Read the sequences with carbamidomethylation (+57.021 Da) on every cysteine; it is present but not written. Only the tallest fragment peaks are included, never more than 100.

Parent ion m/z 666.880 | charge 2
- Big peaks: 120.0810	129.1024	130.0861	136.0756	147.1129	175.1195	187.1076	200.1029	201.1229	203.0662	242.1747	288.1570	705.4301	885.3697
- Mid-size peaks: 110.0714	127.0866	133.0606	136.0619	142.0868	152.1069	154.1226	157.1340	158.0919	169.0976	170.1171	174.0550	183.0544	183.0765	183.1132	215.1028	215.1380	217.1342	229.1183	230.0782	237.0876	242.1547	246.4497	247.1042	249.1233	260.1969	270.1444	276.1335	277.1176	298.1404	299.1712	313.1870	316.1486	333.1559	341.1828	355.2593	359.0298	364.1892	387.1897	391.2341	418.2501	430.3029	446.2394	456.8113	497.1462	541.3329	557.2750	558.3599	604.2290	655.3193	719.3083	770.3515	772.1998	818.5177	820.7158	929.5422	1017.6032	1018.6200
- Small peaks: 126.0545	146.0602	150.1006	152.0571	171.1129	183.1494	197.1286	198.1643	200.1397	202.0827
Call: SDLAQIFQGLLK
Confidence: 0.99
Mods: none
Calculated mass: 1331.7449 Da
Explained intensity: 38%
Bonds covered: 9 of 11
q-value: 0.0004
Precursor neutral mass: 1331.745 Da
Residues the ladder does not order: S1-D2, G9-L10
Fragment annotation:
m/z 120.08: immonium F
m/z 129.10: y1-H2O+
m/z 130.09: y1-NH3+
m/z 147.11: y1+
m/z 203.07: b2+
m/z 260.20: y2+
m/z 288.16: a3+
m/z 298.14: b3-H2O+
m/z 299.17: internal-QGL
m/z 313.19: internal-LAQ
m/z 316.15: b3+
m/z 333.16: internal-FQG
m/z 387.19: b4+
m/z 430.30: y4+
m/z 446.24: internal-IFQG
m/z 541.33: y5-NH3+
m/z 558.36: y5+
m/z 705.43: y6+
m/z 818.52: y7+
m/z 929.54: y8-NH3+
m/z 1017.60: y9+

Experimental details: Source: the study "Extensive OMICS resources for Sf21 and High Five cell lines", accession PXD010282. Organisms in this study: Spodoptera frugiperda and Trichoplusia ni. Recorded for this sample: strain: Sf21; material: cells; extract: tryptic peptides, high pH reversed-phase prefractionated; method: MaxQuant Andromeda peak list, HCD FTMS. Protease for the digest: trypsin. The peak lists were processed by MaxQuant, which moves fragments of known charge to their 1+ m/z.